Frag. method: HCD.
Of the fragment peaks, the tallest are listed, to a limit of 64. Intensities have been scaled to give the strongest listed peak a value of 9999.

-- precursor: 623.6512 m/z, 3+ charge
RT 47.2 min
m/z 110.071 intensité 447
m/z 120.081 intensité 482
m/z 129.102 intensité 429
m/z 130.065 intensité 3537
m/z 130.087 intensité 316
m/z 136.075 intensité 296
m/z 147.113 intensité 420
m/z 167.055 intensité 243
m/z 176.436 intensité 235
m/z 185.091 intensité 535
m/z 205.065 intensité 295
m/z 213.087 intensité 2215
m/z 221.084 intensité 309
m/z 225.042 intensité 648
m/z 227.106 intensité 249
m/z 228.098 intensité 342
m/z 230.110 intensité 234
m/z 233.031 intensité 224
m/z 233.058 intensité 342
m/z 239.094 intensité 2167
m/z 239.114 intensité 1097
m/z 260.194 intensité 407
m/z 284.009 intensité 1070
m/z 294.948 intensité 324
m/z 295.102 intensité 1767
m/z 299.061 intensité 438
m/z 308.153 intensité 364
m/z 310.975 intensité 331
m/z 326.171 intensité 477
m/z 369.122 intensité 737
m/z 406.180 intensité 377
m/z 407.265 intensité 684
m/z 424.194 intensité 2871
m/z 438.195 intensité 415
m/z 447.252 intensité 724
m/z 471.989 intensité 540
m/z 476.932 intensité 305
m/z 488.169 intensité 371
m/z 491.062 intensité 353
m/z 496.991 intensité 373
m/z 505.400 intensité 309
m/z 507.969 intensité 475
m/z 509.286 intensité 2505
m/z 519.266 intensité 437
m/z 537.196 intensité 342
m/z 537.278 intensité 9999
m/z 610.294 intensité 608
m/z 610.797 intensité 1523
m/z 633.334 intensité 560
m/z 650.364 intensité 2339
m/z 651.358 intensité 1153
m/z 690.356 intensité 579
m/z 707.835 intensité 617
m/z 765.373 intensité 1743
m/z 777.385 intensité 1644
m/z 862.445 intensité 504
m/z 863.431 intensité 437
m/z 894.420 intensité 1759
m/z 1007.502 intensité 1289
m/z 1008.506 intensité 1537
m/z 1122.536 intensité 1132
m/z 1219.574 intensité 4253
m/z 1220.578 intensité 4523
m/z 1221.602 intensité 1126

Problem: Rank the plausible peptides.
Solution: HTANILPDIENEDFIK
Reliability: almost certain, 99%
Could also be: none close

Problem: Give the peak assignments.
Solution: 110.071 = imm H; 120.081 = imm F; 129.102 = y1-H2O; 130.087 = y1-NH3; 147.113 = y1; 185.091 = internal PD-CO; 213.087 = internal PD; 239.114 = b2; 260.194 = y2; 326.171 = y5++; 406.180 = b4-H2O; 407.265 = y3; 424.194 = b4; 509.286 = a5; 519.266 = b5-H2O; 537.278 = b5; 610.294 = y10++; 633.334 = b6-NH3; 650.364 = b6; 765.373 = y6; 862.445 = b8; 894.420 = y7; 1007.502 = y8; 1008.506 = y8 13C; 1122.536 = y9; 1219.574 = y10; 1220.578 = y10 13C

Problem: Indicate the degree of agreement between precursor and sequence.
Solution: Calculated m/z: 623.6511; error: +0.1 ppm.

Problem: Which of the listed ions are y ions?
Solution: y1, y2, y3, y5, y6, y7, y8, y9 and y10.

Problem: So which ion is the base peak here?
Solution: At m/z 537.278: b5, corresponding to the first 5 residues (HTANI), charge 1+.

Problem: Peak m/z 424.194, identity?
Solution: m/z 424.194 is b4: the first 4 residues (HTAN), charge 1+.